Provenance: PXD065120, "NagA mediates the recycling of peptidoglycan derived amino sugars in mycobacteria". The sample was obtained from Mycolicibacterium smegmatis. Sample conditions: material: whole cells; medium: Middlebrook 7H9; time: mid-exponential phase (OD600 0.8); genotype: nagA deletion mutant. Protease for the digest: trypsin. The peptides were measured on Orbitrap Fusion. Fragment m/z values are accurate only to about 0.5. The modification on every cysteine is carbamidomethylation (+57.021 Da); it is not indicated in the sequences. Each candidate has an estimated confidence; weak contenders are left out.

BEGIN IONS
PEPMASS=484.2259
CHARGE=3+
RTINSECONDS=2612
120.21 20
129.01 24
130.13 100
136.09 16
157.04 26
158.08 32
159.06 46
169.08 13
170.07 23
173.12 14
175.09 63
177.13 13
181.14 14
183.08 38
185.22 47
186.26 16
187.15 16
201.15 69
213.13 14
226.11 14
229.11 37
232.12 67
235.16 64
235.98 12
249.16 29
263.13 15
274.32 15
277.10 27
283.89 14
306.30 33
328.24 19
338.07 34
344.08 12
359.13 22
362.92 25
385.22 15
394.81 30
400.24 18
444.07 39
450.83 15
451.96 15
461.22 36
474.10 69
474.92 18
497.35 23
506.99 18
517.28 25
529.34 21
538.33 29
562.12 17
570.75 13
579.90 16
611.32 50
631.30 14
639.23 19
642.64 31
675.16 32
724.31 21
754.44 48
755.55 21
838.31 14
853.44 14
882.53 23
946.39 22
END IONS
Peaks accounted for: 175.09 (y1); 675.16 (y5); 394.81 (y6²⁺); 946.39 (y8); 474.10 (y8²⁺); 229.11 (b2); 562.12 (b5); 639.23 (b11²⁺); 157.04 (y1-H2O); 201.15 (a2); 538.33 (y4 or y9²⁺); 120.21 (immonium F)
First choice: LDFEGTLHDM(ox)TR, probability 99%
Theoretical neutral mass: 1449.6558 Da
Precursor mass error: +0.0 ppm
Intensity explained: 24%
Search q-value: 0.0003
From protein: Malto-oligosyltrehalose trehalohydrolase (treZ, I7G8P5)
Position in protein: 16-27
Precursor neutral mass: 1449.656 Da
Order not shown by the fragments: L1-D2, F3-E4, H8-T11